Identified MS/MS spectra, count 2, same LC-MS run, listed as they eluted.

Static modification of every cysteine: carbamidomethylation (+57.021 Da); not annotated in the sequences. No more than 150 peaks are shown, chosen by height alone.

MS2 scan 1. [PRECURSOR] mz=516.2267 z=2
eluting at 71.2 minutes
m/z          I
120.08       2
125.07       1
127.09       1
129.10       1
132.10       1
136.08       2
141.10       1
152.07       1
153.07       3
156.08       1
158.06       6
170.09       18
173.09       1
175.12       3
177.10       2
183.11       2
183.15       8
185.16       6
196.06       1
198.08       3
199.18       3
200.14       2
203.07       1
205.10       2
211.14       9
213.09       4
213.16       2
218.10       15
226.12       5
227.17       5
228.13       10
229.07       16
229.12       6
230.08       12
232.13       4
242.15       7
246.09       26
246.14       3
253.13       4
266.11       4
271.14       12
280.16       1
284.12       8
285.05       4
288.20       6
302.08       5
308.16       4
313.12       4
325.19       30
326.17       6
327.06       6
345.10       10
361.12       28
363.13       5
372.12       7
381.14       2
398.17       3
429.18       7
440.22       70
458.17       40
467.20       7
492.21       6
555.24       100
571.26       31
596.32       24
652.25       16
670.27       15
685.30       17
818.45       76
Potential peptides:
- NMDPLNDNV, probability 98%
Formula: C41H66N12O17S | Intensity explained: 37% | Termini: one end was not made by the enzyme
Fragment assignments:
| m/z | ion |
|---|---|
| 218.10 | a2 |
| 229.07 | b2-NH3 |
| 232.13 | y2 |
| 246.09 | b2 |
| 325.19 | internal-PLN |
| 361.12 | b3 |
| 440.22 | internal-DPLN |
| 458.17 | b4 |
| 571.26 | b5 |
| 685.30 | b6 |

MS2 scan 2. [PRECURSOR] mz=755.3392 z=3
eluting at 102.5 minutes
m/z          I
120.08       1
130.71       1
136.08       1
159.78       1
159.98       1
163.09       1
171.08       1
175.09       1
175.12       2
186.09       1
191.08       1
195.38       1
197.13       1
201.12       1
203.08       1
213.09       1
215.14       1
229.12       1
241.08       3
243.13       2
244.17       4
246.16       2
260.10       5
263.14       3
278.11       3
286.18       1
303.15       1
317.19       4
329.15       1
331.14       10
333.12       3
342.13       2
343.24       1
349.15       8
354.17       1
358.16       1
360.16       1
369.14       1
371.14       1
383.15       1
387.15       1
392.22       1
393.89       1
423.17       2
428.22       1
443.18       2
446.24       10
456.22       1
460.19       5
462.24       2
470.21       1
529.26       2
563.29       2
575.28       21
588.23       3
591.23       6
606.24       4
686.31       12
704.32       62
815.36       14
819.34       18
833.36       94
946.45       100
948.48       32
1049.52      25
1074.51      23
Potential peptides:
- MAQQ[Deamidated]MLDLEEQLEEEEAAR, probability 90%
- MAQ[Deamidated]QMLDLEEQLEEEEAAR, probability 5%
These differ only in where the modification sits.
Formula: C92H150N24O38S2 | Intensity explained: 77%
Fragment assignments for the first candidate:
| m/z | ion |
|---|---|
| 175.09 | a2 |
| 175.12 | y1 |
| 201.12 | internal-LD-CO |
| 203.08 | b2 |
| 215.14 | internal-LE-CO |
| 229.12 | internal-LD |
| 243.13 | internal-LE |
| 246.16 | y2 |
| 303.15 | a3 |
| 317.19 | y3 |
| 329.15 | internal-AQQ[Deamidated] |
| 331.14 | b3 |
| 358.16 | internal-DLE |
| 360.16 | internal-MLD |
| 369.14 | internal-EEQ-H2O |
| 387.15 | internal-EEQ |
| 428.22 | y4-H2O |
| 446.24 | y4 |
| 460.19 | b4 |
| 575.28 | y5 |
| 591.23 | b5 |
| 686.31 | b6-H2O |
| 704.32 | b6 |
| 815.36 | y7-H2O |
| 819.34 | b7 |
| 833.36 | y7 |
| 946.45 | y8 |
| 1074.51 | y9 |

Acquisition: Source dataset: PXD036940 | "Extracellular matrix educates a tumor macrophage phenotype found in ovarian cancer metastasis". The biological source of the sample is Homo sapiens. Decellularized tissue sections; ECM enriched, solubilized in 8 M urea, reduced, alkylated, Lys-C and trypsin digested; label-free nanoUPLC-MS/MS (Orbitrap), Mascot search. The sample: clinical group: ovarian cancer metastasis; extract: ECM enrichment, urea solubilization, trypsin digest. Enzyme used for proteolysis: trypsin. The instrument used was Q Exactive.